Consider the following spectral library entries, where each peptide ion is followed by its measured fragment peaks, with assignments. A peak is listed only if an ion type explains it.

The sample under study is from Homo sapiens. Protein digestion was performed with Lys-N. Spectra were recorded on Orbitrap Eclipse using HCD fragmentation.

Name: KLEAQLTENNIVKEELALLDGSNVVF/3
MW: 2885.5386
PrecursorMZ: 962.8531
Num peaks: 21
120.081 29 immonium F
166.087 15 y1
265.154 27 y2
571.305 35 b10++
605.304 23 y6-NH3
784.449 15 b7
850.439 88 y8
870.465 38 b15++
913.495 20 b8
926.997 35 b16++
954.002 21 b17-NH3++
1010.556 19 b18-NH3++
1019.062 100 b18++
1075.612 36 b19++
1133.118 21 b20++
1141.580 22 b10
1196.637 19 b22-NH3++
1253.161 15 b23-H2O++
1254.662 38 b11
1262.176 34 b23++
1353.737 57 b12
Conf.: very high, 99%